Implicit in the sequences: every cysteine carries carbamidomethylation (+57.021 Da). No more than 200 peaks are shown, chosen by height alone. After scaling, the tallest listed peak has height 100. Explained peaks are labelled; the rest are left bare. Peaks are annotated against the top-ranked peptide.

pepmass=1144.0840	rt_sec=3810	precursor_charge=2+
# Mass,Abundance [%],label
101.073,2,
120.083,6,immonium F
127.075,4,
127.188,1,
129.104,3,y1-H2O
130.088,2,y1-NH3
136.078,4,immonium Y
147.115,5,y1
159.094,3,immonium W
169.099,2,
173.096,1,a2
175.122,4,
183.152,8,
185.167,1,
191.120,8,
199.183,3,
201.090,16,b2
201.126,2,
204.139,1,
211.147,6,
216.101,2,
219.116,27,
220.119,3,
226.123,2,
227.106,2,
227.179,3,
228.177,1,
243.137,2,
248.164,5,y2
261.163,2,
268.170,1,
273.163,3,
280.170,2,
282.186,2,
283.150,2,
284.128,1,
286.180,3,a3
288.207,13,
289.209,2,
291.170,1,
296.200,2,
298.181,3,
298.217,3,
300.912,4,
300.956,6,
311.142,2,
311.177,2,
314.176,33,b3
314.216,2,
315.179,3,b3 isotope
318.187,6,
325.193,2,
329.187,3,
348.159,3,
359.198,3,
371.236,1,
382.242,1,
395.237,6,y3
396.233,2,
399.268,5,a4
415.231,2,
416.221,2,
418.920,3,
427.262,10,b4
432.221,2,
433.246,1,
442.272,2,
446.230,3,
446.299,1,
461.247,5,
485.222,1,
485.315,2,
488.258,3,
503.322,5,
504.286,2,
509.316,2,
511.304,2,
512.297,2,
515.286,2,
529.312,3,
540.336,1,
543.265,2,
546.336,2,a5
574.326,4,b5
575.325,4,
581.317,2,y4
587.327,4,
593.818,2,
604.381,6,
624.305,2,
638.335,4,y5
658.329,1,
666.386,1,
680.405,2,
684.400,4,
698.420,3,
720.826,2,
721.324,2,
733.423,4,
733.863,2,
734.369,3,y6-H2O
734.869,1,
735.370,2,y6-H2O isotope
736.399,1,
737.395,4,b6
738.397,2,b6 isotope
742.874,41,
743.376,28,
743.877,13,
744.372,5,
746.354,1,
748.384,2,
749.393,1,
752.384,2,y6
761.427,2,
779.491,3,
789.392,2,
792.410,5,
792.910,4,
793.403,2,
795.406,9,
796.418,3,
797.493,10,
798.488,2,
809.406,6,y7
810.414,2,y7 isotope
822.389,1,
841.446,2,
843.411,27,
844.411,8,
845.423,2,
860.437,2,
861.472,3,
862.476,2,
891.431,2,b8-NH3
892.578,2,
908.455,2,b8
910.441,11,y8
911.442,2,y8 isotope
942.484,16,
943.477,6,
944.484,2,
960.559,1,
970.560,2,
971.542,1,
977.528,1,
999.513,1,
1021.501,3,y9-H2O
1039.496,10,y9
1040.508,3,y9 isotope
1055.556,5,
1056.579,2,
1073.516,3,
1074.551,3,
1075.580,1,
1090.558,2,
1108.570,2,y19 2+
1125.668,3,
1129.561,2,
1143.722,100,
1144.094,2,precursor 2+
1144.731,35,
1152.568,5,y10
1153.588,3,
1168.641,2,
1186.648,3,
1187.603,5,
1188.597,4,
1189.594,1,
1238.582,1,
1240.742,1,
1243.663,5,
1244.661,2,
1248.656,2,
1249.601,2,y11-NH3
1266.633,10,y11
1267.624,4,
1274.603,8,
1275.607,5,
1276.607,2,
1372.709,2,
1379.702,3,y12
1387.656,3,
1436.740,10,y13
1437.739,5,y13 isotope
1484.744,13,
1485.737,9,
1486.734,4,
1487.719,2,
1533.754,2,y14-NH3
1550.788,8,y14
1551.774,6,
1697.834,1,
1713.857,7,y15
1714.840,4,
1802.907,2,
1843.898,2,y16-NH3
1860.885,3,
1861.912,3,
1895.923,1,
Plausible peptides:
1. AELIFYNGLNLETGNGWFTK | 0.90
Formula: C107H155N25O31
Monoisotopic mass: 2286.1321 Da
Error: +9.3 ppm
Explained intensity: 24%
Bond coverage: 19 of 19
Neutral mass: 2286.153 Da

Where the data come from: Sample conditions: material: bacterial cells; medium: meat simulation medium; time: exponential growth phase. Digestion of the proteins employed trypsin. These are HCD spectra acquired on Q Exactive HF-X.